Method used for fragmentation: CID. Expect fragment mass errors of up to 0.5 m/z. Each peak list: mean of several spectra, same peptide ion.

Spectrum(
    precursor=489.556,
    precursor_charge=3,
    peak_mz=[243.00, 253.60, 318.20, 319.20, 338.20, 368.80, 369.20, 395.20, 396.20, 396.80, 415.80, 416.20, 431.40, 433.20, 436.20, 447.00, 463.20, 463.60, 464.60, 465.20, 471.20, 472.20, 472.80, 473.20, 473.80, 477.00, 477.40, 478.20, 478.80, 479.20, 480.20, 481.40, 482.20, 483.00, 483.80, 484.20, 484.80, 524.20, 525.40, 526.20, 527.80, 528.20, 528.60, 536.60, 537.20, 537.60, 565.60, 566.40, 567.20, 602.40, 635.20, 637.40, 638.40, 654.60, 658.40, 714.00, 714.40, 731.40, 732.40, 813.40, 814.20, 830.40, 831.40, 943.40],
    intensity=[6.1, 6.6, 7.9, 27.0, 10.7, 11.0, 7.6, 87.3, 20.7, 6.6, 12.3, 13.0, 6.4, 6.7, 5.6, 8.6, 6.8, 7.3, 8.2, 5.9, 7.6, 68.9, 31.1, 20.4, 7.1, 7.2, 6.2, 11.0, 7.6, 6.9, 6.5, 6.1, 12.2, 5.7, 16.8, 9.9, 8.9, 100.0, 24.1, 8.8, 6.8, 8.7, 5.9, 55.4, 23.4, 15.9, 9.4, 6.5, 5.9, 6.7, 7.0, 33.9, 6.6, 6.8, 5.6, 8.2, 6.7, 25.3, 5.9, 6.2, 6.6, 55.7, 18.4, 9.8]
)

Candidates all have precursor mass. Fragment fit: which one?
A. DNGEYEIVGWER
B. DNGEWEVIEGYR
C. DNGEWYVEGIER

B. How many b and y ions does each candidate match? 2 for A, 13 for B and 5 for C.

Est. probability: 99%
Ions assigned: y4+ 524.20, y3+ 395.20, b8++ 472.20, b7+ 830.40, b9++ 536.60, y5+ 637.40, y5++ 319.20, b6+ 731.40, y3+ M+1 396.20, b7+ M+1 831.40, precursor-H2O+++ 483.80, b4+ 416.20, b7++ 415.80, y6++ 368.80, y2+ 338.20, b8+ 943.40, b10++ 565.60, b5+ 602.40, y7++ 433.20, y5+ M+1 638.40, b6+ M+1 732.40